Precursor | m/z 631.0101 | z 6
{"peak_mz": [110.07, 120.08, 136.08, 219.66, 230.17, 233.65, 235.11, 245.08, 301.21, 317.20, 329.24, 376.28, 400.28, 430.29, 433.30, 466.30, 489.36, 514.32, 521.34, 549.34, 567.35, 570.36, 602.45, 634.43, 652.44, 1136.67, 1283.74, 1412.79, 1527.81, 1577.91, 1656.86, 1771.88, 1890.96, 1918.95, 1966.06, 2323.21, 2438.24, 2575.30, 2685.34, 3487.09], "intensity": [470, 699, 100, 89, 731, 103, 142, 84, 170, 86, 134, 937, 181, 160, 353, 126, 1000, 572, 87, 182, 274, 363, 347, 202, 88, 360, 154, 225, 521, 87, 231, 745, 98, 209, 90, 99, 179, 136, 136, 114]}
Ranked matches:
1. (tmt)-VHTIVISVQHDEEVC(cam)LDEMRDALK(tmt)EK(tmt) (confidence 0.90)
Modified residues: a TMT 6/10/11-plex tag on the N-terminus, carbamidomethylation on C15, a TMT 6/10/11-plex tag on K24 and a TMT 6/10/11-plex tag on K26; Molecular formula: C155[13C]12H277N40[15N]3O51S2; Mass error: +0.3 ppm; Share of listed intensity explained: 33%; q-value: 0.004; Precursor neutral mass: 3780.017 Da; Order taken from the database: I4-Q9, E12-V14, C15-D17, E18-E25
Ions assigned: y1 at 376.28; y9 at 1577.91; y12 at 1966.06; y15 at 2323.21; y16 at 2438.24; y17 at 2575.30; b1 at 329.24; b2 at 466.30; b2^2 at 233.65; b3 at 567.35; y18-H2O at 2685.34; b3-H2O at 549.34; imm H at 110.07; whole tag at 230.17

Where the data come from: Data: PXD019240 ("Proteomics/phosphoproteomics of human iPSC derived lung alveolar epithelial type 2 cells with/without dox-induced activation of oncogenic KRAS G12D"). Derived from Homo sapiens. Sample details: strain: iPSC line with NKX2-1 GFP and SFTPC tdTomato reporters; material: iPSC-derived alveolar epithelial type 2 cells; genotype: doxycycline-inducible KRAS G12D in AAVS1; extract: whole proteome; tmt mix: doxycycline vs vehicle. Protease: trypsin. Acquisition instrument: Q Exactive HF-X. The peak lists were processed by MaxQuant, which moves fragments of known charge to their 1+ m/z.